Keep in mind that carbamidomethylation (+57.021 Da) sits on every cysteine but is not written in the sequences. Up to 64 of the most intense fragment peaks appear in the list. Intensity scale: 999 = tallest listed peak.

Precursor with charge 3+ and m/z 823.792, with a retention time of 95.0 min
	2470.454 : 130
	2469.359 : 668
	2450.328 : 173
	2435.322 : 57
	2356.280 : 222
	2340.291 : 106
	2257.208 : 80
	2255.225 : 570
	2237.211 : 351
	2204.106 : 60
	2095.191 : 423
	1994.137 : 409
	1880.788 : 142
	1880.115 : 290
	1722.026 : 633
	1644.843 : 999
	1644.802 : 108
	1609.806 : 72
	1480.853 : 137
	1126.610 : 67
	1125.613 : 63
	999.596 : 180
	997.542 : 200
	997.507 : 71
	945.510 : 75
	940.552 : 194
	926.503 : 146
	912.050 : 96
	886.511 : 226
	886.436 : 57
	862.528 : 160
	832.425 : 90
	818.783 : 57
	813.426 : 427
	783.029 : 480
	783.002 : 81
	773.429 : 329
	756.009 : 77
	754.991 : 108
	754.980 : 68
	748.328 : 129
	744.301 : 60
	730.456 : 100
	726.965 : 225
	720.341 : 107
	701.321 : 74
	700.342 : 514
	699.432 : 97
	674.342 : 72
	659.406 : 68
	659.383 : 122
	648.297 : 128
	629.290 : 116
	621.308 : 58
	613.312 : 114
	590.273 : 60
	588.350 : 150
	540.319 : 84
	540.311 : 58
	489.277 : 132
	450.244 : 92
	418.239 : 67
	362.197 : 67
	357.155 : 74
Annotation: 730.456 -> y7+; 1722.026 -> y17+; 912.050 -> y18++; 1880.115 -> y19+; 940.552 -> y19++; 1994.137 -> y20+; 2095.191 -> y21+; 2255.225 -> y22+; 2356.280 -> y23+; 748.328 -> b7+; 2237.211 -> y22-H2O+; 357.155 -> b3-H2O+; 2469.359 -> precursor+
Shortlist: {"ITCTNGTPIDGVLINAVASVGRLK": "90%"}
Theoretical neutral mass: 2468.3421 Da; Explained intensity: 36%; Measured neutral mass: 2468.354 Da
Probably mixed in: VGSFEQALISYFQR, 2+, precursor 822.93. Ions: 450.244 -> y3+; 613.312 -> y4+; 648.297 -> b6+; 700.342 -> y5+; 813.426 -> y6+; 832.425 -> b8+; 945.510 -> b9+; 997.542 -> y8+; 1125.613 -> y9+

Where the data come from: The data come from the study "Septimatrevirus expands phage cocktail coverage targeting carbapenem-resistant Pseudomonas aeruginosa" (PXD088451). Protein cleavage by trypsin. The mass spectrometer used for acquisition was timsTOF HT.